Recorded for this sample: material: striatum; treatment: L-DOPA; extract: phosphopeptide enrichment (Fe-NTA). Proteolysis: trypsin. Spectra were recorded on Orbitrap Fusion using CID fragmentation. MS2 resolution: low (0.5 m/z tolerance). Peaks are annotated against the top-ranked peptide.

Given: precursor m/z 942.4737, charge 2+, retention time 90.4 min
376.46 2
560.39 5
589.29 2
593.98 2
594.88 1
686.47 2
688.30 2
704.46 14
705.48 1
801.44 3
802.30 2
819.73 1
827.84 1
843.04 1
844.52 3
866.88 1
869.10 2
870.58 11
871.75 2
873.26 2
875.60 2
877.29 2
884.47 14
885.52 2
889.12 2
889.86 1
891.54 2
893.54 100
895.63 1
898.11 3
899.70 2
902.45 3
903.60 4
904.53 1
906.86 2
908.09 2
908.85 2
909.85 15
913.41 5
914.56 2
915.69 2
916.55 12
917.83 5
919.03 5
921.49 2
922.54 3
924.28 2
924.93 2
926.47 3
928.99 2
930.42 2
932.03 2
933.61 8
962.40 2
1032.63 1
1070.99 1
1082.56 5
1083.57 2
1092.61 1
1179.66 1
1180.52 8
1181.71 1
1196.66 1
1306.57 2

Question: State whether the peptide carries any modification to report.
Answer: Yes, report a TMT 6/10/11-plex tag on the N-terminus, phosphorylation on S6 and a TMT 6/10/11-plex tag on K13.

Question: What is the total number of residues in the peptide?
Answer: Its length is 13 residues.

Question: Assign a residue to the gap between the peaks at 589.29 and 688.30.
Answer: The gap equals 99.01 and corresponds to valine (V), which has a residue mass of 99.07.

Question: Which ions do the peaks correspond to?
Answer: 560.39 -> y3 +PSK(tmt), 704.46 -> y5 +GS, 916.55 -> y7 +PD, 589.29 -> b3 +(tmt)-TEE, 688.30 -> b4 +V, 1180.52 -> b8, 870.58 -> b6-H3PO4, 1082.56 -> b8-H3PO4, 893.54 -> precursor-H3PO4^2+, 933.61 -> precursor-H2O^2+, 705.48 -> y5 M+1, 871.75 -> b6-H3PO4 M+1, 1083.57 -> b8-H3PO4 M+1, 1181.71 -> b8 M+1

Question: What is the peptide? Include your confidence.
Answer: (tmt)-TEEVLS(ph)PDGSPSK(tmt)
Match probability: 0.99

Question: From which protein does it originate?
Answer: Gamma-adducin (Add3, Q9QYB5), residues 668 to 680.